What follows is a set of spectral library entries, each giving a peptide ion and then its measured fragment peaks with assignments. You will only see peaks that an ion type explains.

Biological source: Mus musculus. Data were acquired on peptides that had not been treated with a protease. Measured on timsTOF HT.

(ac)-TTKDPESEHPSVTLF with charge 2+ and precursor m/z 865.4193
470.223=96 b4-H2O
488.236=1000 b4
663.373=819 y6
667.309=250 b12-NH3^2+
675.815=178 b12^2+
717.332=130 b13-H2O^2+
726.330=264 b13^2+
773.870=180 b14-H2O^2+
782.877=485 b14^2+
793.889=123 y14^2+
800.430=129 y7
856.413=249 precursor-H2O^2+
929.475=65 y8
930.409=70 b8
1016.505=77 y9
1067.457=328 b9
1242.608=68 y11
Estimated confidence: very high

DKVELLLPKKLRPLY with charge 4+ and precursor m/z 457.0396
459.299=143 y7^2+
459.803=143 y7^2+ isotope
467.333=63 LPKK internal
472.242=268 b4
507.828=1000 y8^2+
548.324=93 y4
564.370=208 y9^2+
567.315=93 b5-H2O
585.327=284 b5
620.906=154 y10^2+
661.408=59 y5
670.418=56 a6
698.411=58 b6
789.500=400 y6
1014.640=147 y8
Estimated confidence: very high

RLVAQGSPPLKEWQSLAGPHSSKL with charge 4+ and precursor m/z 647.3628
284.679=60 b5^2+
313.190=132 b6^2+
334.688=92 y6^2+
356.705=67 b7^2+
369.258=204 b3
412.303=48 a4
434.262=111 y4
436.294=106 PPLK internal
440.298=410 b4
455.262=67 y9^2+
498.779=70 y10^2+
568.357=312 b5
571.325=68 y5
608.354=81 b6-NH3
625.379=646 b6
625.674=161 y17^3+
626.010=234 y17^3+ isotope
638.871=66 b12^2+
642.858=76 precursor-H2O^4+
643.106=172 precursor-NH3^4+
643.353=146 precursor-NH3^4+ isotope
668.374=238 y6
684.414=177 a7
694.401=212 b7-H2O
695.391=180 b7-NH3
712.411=1000 b7
725.397=314 y7
778.427=52 y8-H2O
784.424=76 y14^2+
796.431=402 y8
830.458=46 b15-H2O^2+
830.955=86 b15-NH3^2+
839.454=84 b15^2+
889.486=343 y16^2+
909.513=52 y9
938.010=435 y17^2+
996.541=60 y10
Estimated confidence: very high

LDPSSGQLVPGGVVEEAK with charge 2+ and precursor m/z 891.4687
413.204=90 b4
476.239=33 y4
575.305=46 y5
685.317=222 b7
777.412=844 y16^2+
780.390=55 b8-H2O
781.371=61 b8-NH3
788.421=43 y8
798.397=79 b8
879.454=86 b9-H2O
880.438=55 b9-NH3
882.462=32 precursor-H2O^2+
885.470=1000 y9
897.467=777 b9
984.529=118 y10
1051.545=32 b11
Estimated confidence: very high

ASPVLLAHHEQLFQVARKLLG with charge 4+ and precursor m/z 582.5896
513.627=119 y13^3+
543.073=1000 y19^4+
543.322=649 y19^4+ isotope
564.831=78 y20^4+
565.083=127 y20^4+ isotope
620.692=224 y16^3+
631.391=103 PVLLAH internal
636.890=100 y11^2+
657.443=102 y6
658.386=667 y17^3+
691.404=141 y18^3+
701.416=98 y12^2+
723.758=129 y19^3+
756.508=159 y7
838.470=105 y14^2+
873.994=99 y15^2+
874.488=127 y15^2+ isotope
884.571=141 y8
930.536=132 y16^2+
931.032=230 y16^2+ isotope
987.079=131 y17^2+
Estimated confidence: very high

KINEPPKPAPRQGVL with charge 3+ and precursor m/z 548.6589
226.152=172 PK internal
323.206=459 PPK internal
419.250=155 y8^2+
443.755=63 b8-H2O^2+
467.262=52 b4-H2O
483.296=69 y9^2+
485.271=385 b4
488.283=81 b9^2+
554.331=81 a5
565.298=119 b5-NH3
580.353=396 y11^2+
582.326=277 b5
647.397=71 PKPAPR internal
662.352=70 b6-NH3
669.403=496 y6
679.390=68 b6
701.898=124 y13^2+
707.393=73 b13^2+
740.437=103 y7
758.441=118 y14^2+
807.467=77 b7
837.495=1000 y8
Estimated confidence: very high